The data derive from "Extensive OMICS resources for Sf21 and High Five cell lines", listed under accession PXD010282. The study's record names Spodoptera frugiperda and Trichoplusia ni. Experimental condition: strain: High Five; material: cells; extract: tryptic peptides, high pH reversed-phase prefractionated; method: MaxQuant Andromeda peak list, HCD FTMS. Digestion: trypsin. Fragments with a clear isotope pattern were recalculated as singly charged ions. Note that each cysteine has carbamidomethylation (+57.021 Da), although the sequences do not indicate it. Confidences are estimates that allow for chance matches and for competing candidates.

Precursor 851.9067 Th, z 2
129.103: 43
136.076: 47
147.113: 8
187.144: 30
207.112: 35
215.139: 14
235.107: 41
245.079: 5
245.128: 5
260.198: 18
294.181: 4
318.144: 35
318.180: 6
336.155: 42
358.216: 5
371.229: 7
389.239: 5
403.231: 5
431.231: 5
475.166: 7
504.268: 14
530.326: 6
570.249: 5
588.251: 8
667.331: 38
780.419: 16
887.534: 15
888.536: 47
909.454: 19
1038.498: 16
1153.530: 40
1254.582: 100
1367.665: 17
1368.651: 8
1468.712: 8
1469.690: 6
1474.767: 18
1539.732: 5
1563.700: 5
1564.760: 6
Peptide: YATLTDEEIYDELK, almost certain, 99%
Modified residues: none; Molecular formula: C76H115N15O29; Calculated mass: 1701.7985 Da; Protein match: non-specific serine/threonine protein kinase (LOC113505822, A0A7E5WUE4); Position in protein: 198-211; Taxon: Trichoplusia ni
Assigned peaks:
129.103: 43 <y1-H2O>
136.076: 47 <immonium Y>
147.113: 8 <y1>
187.144: 30 <TL-CO internal>
207.112: 35 <a2>
215.139: 14 <TL internal>
235.107: 41 <b2>
245.079: 5 <DE internal>
245.128: 5 <none>
260.198: 18 <y2>
294.181: 4 <none>
318.144: 35 <b3-H2O>
318.180: 6 <none>
336.155: 42 <b3>
358.216: 5 <none>
371.229: 7 <y3-H2O>
389.239: 5 <y3>
403.231: 5 <none>
431.231: 5 <b4-H2O>
475.166: 7 <TDEE internal>
504.268: 14 <y4>
530.326: 6 <none>
570.249: 5 <none>
588.251: 8 <none>
667.331: 38 <y5>
780.419: 16 <y6>
887.534: 15 <none>
888.536: 47 <none>
909.454: 19 <y7>
1038.498: 16 <y8>
1153.530: 40 <y9>
1254.582: 100 <y10>
1367.665: 17 <y11>
1368.651: 8 <none>
1468.712: 8 <y12>
1469.690: 6 <none>
1474.767: 18 <none>
1539.732: 5 <y13>
1563.700: 5 <none>
1564.760: 6 <none>